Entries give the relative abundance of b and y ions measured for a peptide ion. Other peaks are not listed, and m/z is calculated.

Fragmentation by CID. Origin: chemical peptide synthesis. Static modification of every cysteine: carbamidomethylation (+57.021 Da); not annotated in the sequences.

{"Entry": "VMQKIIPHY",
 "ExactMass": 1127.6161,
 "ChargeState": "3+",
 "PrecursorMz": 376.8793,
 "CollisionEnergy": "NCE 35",
 "mz_array": [182.081, 208.600, 231.116, 244.138, 265.142, 300.681, 319.140, 321.684, 357.223, 359.175, 385.732, 416.193, 449.761, 474.278, 487.270, 515.281, 529.277, 600.354, 642.361],
 "intensity_array": [20, 2, 13, 6, 5, 6, 5, 4, 18, 35, 2, 44, 61, 23, 5, 100, 7, 9, 2],
 "assignment": ["y1", "y3++", "b2", "b4++", "y4++", "b5++", "y2", "y5++", "b6++", "b3", "y6++", "y3", "y7++", "b8++", "b4", "y8++", "y4", "b5", "y5"]}

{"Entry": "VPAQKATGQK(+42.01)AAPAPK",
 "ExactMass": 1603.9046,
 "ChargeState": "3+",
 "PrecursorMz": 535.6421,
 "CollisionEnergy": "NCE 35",
 "mz_array": [197.128, 244.166, 362.721, 412.255, 426.751, 455.261, 483.293, 524.319, 526.298, 554.330, 561.817, 597.336, 605.351, 645.862, 669.380, 681.380, 696.404, 704.899, 724.435, 753.425],
 "intensity_array": [4, 7, 7, 11, 4, 4, 15, 7, 15, 30, 4, 7, 15, 4, 11, 11, 7, 100, 11, 63],
 "assignment": ["b2", "y2", "y7++", "y4", "y8++", "y9++", "y5", "b5", "b10++", "y6", "b11++", "b12++", "y12++", "b13++", "y13++", "b14++", "b7", "y14++", "y7", "b8"]}

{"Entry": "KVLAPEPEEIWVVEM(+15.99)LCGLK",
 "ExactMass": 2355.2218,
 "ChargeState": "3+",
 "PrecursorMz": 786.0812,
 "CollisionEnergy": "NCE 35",
 "mz_array": [317.218, 341.255, 412.292, 477.249, 483.243, 497.266, 532.778, 553.808, 590.333, 625.817, 638.387, 646.848, 682.359, 696.382, 735.440, 737.368, 745.916, 746.881, 810.438, 811.402, 864.483, 866.411, 883.955, 924.450, 940.497, 965.479, 972.976, 993.525, 1008.494, 1020.513, 1049.023, 1064.548, 1105.565, 1106.609, 1114.571, 1250.627, 1292.688, 1363.711, 1391.757],
 "intensity_array": [10, 2, 6, 18, 4, 2, 2, 2, 9, 9, 4, 10, 6, 40, 2, 16, 10, 12, 5, 2, 1, 14, 10, 1, 24, 23, 5, 5, 2, 36, 5, 9, 100, 73, 1, 2, 3, 2, 2],
 "assignment": ["y3", "b3", "b4", "y4", "y8++", "b9++", "y9++", "b10++", "y5", "y10++", "b6", "b11++", "y11++", "b12++", "b7", "y6", "b13++", "y12++", "b14++", "y13++", "b8", "y7", "b15++", "y15++", "b16++", "y8", "y16++", "b9", "y17++", "b17++", "b18++", "y9", "b19++", "b10", "y19++", "y10", "b11", "y11", "b12"]}

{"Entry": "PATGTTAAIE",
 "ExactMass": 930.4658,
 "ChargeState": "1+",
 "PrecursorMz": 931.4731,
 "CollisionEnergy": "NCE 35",
 "mz_array": [327.166, 428.214, 529.262, 600.299, 671.336, 763.383, 784.420, 834.420],
 "intensity_array": [4, 4, 5, 14, 59, 11, 100, 1],
 "assignment": ["b4", "b5", "b6", "b7", "b8", "y8", "b9", "y9"]}

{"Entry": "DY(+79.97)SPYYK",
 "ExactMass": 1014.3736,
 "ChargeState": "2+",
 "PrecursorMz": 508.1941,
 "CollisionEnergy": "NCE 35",
 "mz_array": [147.113, 310.176, 359.064, 446.096, 450.681, 473.239, 543.149, 570.292, 657.324, 706.212, 869.275, 900.354],
 "intensity_array": [2, 13, 63, 22, 1, 5, 1, 43, 100, 5, 8, 2],
 "assignment": ["y1", "y2", "b2", "b3", "y6++", "y3", "b4", "y4", "y5", "b5", "b6", "y6"]}

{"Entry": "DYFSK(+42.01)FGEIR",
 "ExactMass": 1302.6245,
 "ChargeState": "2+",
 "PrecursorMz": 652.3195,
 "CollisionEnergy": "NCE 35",
 "mz_array": [279.098, 288.203, 396.224, 417.246, 426.166, 439.740, 474.267, 513.198, 594.806, 621.336, 683.304, 791.441, 830.372, 878.473, 887.393, 1016.436, 1025.542, 1129.520],
 "intensity_array": [18, 24, 1, 17, 16, 1, 52, 100, 5, 83, 26, 19, 28, 63, 14, 25, 31, 27],
 "assignment": ["b2", "y2", "y6++", "y3", "b3", "y7++", "y4", "b4", "y9++", "y5", "b5", "y6", "b6", "y7", "b7", "b8", "y8", "b9"]}

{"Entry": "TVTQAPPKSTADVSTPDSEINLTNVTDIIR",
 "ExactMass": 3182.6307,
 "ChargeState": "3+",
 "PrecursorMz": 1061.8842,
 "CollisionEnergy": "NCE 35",
 "mz_array": [302.171, 401.287, 412.237, 430.230, 455.753, 466.264, 501.267, 506.277, 516.314, 598.320, 599.309, 617.362, 636.370, 648.843, 692.359, 695.372, 716.430, 742.883, 744.407, 791.410, 801.920, 823.467, 830.473, 848.923, 850.447, 892.439, 900.971, 931.521, 944.487, 956.960, 994.021, 1011.547, 1013.502, 1044.605, 1051.534, 1070.524, 1082.584, 1087.053, 1127.066, 1158.648, 1177.590, 1181.093, 1197.611, 1234.611, 1271.732, 1284.145, 1293.667, 1296.679, 1334.669, 1342.193, 1377.711, 1383.711, 1392.183, 1400.774, 1448.725, 1484.759, 1487.806, 1492.265, 1505.267, 1602.833, 1699.886, 1800.934, 1912.913],
 "intensity_array": [1, 15, 3, 3, 1, 3, 10, 2, 31, 2, 15, 54, 2, 5, 3, 1, 24, 6, 4, 3, 3, 7, 61, 3, 100, 14, 40, 93, 30, 21, 7, 8, 57, 62, 8, 3, 7, 6, 72, 74, 26, 4, 11, 6, 39, 75, 2, 24, 52, 41, 10, 15, 8, 11, 21, 46, 27, 5, 80, 2, 27, 3, 1],
 "assignment": ["b3", "y3", "b8++", "b4", "b9++", "y8++", "b5", "b10++", "y4", "b6", "b12++", "y5", "y11++", "b13++", "b14++", "b7", "y6", "b15++", "y13++", "b16++", "y14++", "b8", "y7", "b17++", "y15++", "b18++", "y16++", "y8", "y17++", "b19++", "y18++", "b10", "b20++", "y9", "y19++", "b21++", "b11", "y20++", "b22++", "y10", "b23++", "y22++", "b12", "b24++", "y11", "b25++", "y24++", "b13", "b26++", "y25++", "y26++", "b14", "b27++", "y12", "b28++", "b15", "y13", "y28++", "b29++", "y14", "y15", "y16", "b19"]}

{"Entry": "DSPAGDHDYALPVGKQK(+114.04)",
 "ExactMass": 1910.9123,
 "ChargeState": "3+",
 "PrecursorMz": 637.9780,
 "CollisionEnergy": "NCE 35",
 "mz_array": [261.156, 300.119, 371.156, 385.730, 389.214, 428.178, 442.272, 477.790, 479.680, 515.199, 517.309, 543.205, 559.322, 571.741, 574.331, 620.267, 669.802, 673.399, 685.365, 698.312, 770.452, 771.389, 806.908, 826.389, 855.434, 883.536, 1029.391, 1142.475],
 "intensity_array": [1, 1, 1, 100, 2, 1, 7, 1, 1, 5, 3, 3, 4, 58, 25, 17, 5, 9, 1, 2, 50, 18, 2, 4, 8, 1, 8, 32],
 "assignment": ["y1", "b3", "b4", "y6++", "y2", "b5", "y7++", "y8++", "b9++", "b10++", "y3", "b6", "y9++", "b11++", "y4", "b12++", "b13++", "y5", "y11++", "b14++", "y6", "y13++", "y14++", "b16++", "y15++", "y7", "b10", "b11"]}

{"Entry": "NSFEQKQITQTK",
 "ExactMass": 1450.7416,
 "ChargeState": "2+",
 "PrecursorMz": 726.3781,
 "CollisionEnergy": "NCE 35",
 "mz_array": [248.160, 349.151, 376.219, 477.267, 478.193, 487.785, 552.306, 590.351, 602.801, 606.252, 625.841, 653.325, 669.357, 718.409, 734.347, 846.504, 862.405, 974.563, 975.489, 1076.537, 1103.605, 1204.596, 1250.674, 1305.643],
 "intensity_array": [11, 15, 6, 51, 19, 4, 6, 34, 2, 8, 62, 9, 36, 100, 4, 38, 15, 38, 43, 15, 28, 19, 8, 8],
 "assignment": ["y2", "b3", "y3", "y4", "b4", "y8++", "y9++", "y5", "b10++", "b5", "y10++", "b11++", "y11++", "y6", "b6", "y7", "b7", "y8", "b8", "b9", "y9", "b10", "y10", "b11"]}

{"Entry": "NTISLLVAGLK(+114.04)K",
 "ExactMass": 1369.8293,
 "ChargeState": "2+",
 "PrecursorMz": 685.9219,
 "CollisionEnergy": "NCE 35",
 "mz_array": [216.098, 329.182, 389.251, 416.214, 502.335, 521.835, 529.298, 559.356, 578.377, 628.900, 630.393, 642.382, 729.462, 741.451, 812.488, 842.546, 869.509, 955.630, 982.593, 1042.662, 1155.746, 1224.731],
 "intensity_array": [4, 6, 16, 5, 14, 2, 4, 100, 19, 31, 78, 13, 68, 8, 10, 48, 5, 17, 4, 50, 10, 10],
 "assignment": ["b2", "b3", "y2", "b4", "y3", "y9++", "b5", "y4", "y10++", "y11++", "y5", "b6", "y6", "b7", "b8", "y7", "b9", "y8", "b10", "y9", "y10", "b11"]}

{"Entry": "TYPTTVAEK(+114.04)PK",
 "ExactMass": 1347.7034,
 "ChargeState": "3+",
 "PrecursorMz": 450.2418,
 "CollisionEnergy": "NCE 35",
 "mz_array": [244.166, 265.118, 343.695, 362.171, 393.229, 486.303, 542.803, 564.266, 615.346, 663.335, 686.383],
 "intensity_array": [3, 11, 5, 2, 2, 2, 100, 2, 4, 3, 4],
 "assignment": ["y2", "b2", "y5++", "b3", "y6++", "y3", "y9++", "b5", "y4", "b6", "y5"]}

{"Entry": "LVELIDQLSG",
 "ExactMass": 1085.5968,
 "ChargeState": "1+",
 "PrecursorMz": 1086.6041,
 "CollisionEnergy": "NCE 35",
 "mz_array": [342.202, 455.286, 568.370, 632.325, 683.397, 745.409, 811.456, 874.452, 924.540, 1011.572],
 "intensity_array": [1, 3, 9, 2, 5, 3, 39, 4, 100, 57],
 "assignment": ["b3", "b4", "b5", "y6", "b6", "y7", "b7", "y8", "b8", "b9"]}

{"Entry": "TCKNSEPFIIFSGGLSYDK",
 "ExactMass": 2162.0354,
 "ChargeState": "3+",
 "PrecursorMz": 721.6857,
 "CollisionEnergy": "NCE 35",
 "mz_array": [262.140, 296.131, 390.181, 409.179, 425.203, 482.713, 487.235, 504.223, 512.235, 539.255, 543.777, 591.255, 595.797, 600.319, 625.319, 669.332, 682.341, 712.848, 739.362, 741.358, 769.869, 786.901, 817.351, 826.394, 869.927, 887.438, 951.459, 964.419, 973.463, 1008.972, 1031.501, 1077.503, 1086.547, 1190.587, 1199.631],
 "intensity_array": [8, 1, 3, 1, 24, 7, 7, 2, 34, 41, 9, 5, 46, 8, 13, 51, 24, 48, 62, 18, 12, 3, 12, 100, 51, 2, 17, 9, 70, 27, 1, 13, 29, 5, 5],
 "assignment": ["y2", "b5++", "b3", "b7++", "y3", "b8++", "y9++", "b4", "y4", "b9++", "y10++", "b5", "b10++", "y11++", "y5", "b11++", "y6", "b12++", "y7", "b13++", "b14++", "y14++", "b7", "y8", "b16++", "y16++", "b17++", "b8", "y9", "b18++", "y18++", "b9", "y10", "b10", "y11"]}